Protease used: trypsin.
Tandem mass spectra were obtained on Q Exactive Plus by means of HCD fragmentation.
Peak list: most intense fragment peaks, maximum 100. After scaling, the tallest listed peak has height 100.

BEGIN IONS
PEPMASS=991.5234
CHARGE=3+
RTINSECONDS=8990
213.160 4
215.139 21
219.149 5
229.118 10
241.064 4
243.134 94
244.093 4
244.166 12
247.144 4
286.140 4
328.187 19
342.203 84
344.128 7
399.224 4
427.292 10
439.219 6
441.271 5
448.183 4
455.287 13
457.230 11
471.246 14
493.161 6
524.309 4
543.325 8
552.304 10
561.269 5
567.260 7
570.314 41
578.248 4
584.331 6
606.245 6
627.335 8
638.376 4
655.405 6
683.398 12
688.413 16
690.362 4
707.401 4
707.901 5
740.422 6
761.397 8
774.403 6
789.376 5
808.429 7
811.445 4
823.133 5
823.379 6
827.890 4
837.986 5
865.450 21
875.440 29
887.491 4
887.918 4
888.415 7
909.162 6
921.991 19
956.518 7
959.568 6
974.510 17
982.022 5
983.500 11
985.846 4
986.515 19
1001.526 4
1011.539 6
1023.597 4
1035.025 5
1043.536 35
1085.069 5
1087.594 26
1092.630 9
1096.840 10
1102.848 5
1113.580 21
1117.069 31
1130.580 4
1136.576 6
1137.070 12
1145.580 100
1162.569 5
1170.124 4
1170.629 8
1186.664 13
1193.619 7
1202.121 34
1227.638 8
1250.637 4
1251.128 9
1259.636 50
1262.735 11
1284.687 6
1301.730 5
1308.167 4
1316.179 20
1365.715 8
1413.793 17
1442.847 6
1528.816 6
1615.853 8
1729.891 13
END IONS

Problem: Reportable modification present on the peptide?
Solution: Yes. What should be reported: oxidation on M23.

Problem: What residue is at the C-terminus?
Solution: Lysine, K.

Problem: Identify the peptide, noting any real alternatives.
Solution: LEVIDLGFNEINSDGGLVLVNAM(+15.99)GNKPK
Conf.: 99%

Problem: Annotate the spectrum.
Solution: 213.16 is int(VI), 215.14 is a(2), 229.12 is int(EV), 243.13 is b(2), 244.09 is int(NE), 244.17 is y(2), 286.14 is int(DLG), 328.19 is int(VID), 342.20 is b(3), 399.22 is int(IDLG), 427.29 is a(4), 441.27 is int(VIDL), 448.18 is int(GFNE), 455.29 is b(4), 457.23 is int(EVID), 543.33 is y(5), 552.30 is b(5)-H2O, 570.31 is b(5), 655.41 is a(6), 683.40 is b(6), 690.36 is y(6), 707.40 is y(14)(2+), 707.90 is y(14)(2+) isotope, 740.42 is b(7), 761.40 is y(7), 808.43 is y(16)(2+), 811.45 is y(8)-CH4SO, 865.45 is y(17)(2+), 875.44 is y(8), 887.49 is b(8), 921.99 is y(18)(2+), 974.51 is y(9), 985.85 is precursor-NH3(3+), 986.52 is y(19)(2+), 1001.53 is b(9), 1011.54 is y(20)-CH4SO(2+), 1023.60 is y(10)-CH4SO, 1035.03 is y(20)-NH3(2+), 1043.54 is y(20)(2+), 1085.07 is y(21)-CH4SO(2+), 1087.59 is y(10), 1113.58 is y(22)-CH4SO(2+), 1117.07 is y(21)(2+), 1130.58 is b(10), 1136.58 is y(22)-H2O(2+), 1137.07 is y(22)-NH3(2+), 1145.58 is y(22)(2+), 1170.12 is y(23)-CH4SO(2+), 1170.63 is y(23)-CH4SO(2+) isotope, 1186.66 is y(11), 1193.62 is y(23)-NH3(2+), 1202.12 is y(23)(2+), 1227.64 is y(24)-CH4SO(2+), 1250.64 is y(24)-H2O(2+), 1251.13 is y(24)-NH3(2+), 1259.64 is y(24)(2+), 1316.18 is y(25)(2+), 1365.72 is y(26)(2+), 1413.79 is y(14), 1528.82 is y(15), 1615.85 is y(16), 1729.89 is y(17)

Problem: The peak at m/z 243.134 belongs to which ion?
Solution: At m/z 243.134: b(2), corresponding to the first 2 residues (LE), charge 1+.